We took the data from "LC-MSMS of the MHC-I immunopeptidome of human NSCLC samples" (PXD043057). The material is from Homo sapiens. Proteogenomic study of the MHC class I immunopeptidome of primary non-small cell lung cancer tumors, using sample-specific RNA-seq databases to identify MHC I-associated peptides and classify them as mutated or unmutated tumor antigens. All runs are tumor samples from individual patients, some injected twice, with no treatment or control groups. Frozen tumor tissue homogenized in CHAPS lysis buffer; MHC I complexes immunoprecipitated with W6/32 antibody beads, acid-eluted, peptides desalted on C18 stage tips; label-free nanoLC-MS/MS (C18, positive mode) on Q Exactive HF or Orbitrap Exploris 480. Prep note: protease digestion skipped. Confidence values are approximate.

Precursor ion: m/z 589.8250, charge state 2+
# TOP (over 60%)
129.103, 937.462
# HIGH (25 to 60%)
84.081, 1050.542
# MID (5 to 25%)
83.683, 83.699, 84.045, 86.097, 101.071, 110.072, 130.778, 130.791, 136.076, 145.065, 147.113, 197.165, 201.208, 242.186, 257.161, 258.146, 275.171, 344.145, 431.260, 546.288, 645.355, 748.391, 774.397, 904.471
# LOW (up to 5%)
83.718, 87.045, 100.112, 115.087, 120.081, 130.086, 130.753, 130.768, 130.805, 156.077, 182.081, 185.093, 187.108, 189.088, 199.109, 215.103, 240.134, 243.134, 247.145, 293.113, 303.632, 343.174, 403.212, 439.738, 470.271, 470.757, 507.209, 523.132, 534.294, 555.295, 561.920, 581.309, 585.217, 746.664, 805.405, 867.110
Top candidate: KIYEVDGVQK - very high
Chemical formula: C53H87N13O17
Monoisotopic mass: 1177.6343 Da
Bonds covered: 9 of 9
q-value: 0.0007
Fragment annotation: 129.103 [y1-H2O]; 937.462 [y8]; 84.081 [imm. K-NH3]; 1050.542 [y9]; 86.097 [imm. L/I]; 431.260 [y4]; 645.355 [y6]; 136.076 [imm. Y]; 774.397 [y7]; 147.113 [y1]; 84.045 [imm. E-H2O]; 344.145 [int EVD]; 275.171 [y2]; 904.471 [b8]; 546.288 [y5]; 257.161 [y2-H2O]; 748.391 [b6]; 242.186 [b2]; 258.146 [y2-NH3]; 101.071 [imm. Q]; 130.086 [y1-NH3]; 805.405 [b7]; 581.309 [precursor-NH3++]; 534.294 [b4]; 507.209 [int YEVD]; 403.212 [b7++]